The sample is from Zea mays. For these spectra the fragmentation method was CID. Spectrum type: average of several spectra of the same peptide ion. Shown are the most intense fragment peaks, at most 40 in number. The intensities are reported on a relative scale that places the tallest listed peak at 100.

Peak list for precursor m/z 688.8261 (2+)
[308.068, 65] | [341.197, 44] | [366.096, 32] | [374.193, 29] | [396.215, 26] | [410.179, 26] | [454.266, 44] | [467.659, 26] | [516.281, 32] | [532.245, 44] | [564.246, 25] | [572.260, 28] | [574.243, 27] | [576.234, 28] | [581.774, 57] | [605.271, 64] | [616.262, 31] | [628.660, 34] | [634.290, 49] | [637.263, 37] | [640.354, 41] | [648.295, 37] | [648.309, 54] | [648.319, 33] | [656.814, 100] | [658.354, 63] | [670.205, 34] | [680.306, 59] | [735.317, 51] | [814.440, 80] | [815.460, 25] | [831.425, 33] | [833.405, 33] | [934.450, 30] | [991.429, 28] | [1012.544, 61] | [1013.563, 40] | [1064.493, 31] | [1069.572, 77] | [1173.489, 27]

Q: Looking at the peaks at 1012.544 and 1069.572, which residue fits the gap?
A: Here the gap is 57.028, a match for glycine (G) with its residue mass of 57.021.

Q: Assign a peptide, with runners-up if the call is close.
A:
1) M(+15.99)C(+57.02)GPTGVGFLHGK (near certain)

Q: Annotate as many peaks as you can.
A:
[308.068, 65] b2 | [341.197, 44] y3 | [366.096, 32] unknown | [374.193, 29] unknown | [396.215, 26] unknown | [410.179, 26] unknown | [454.266, 44] y4 | [467.659, 26] unknown | [516.281, 32] unknown | [532.245, 44] unknown | [564.246, 25] unknown | [572.260, 28] unknown | [574.243, 27] unknown | [576.234, 28] unknown | [581.774, 57] unknown | [605.271, 64] unknown | [616.262, 31] unknown | [628.660, 34] unknown | [634.290, 49] unknown | [637.263, 37] unknown | [640.354, 41] unknown | [648.295, 37] unknown | [648.309, 54] unknown | [648.319, 33] unknown | [656.814, 100] parent-CH4SO²⁺ | [658.354, 63] y6 | [670.205, 34] unknown | [680.306, 59] parent-NH3²⁺ | [735.317, 51] unknown | [814.440, 80] y8 | [815.460, 25] unknown | [831.425, 33] unknown | [833.405, 33] unknown | [934.450, 30] unknown | [991.429, 28] unknown | [1012.544, 61] y10 | [1013.563, 40] y10 isotope | [1064.493, 31] unknown | [1069.572, 77] y11 | [1173.489, 27] b11

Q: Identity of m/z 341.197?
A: m/z 341.197 is assigned as y3, that is, the last 3 residues (HGK), charge 1+.

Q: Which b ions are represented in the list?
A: b2 and b11.

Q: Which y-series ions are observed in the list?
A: y3, y4, y6, y8, y10 and y11.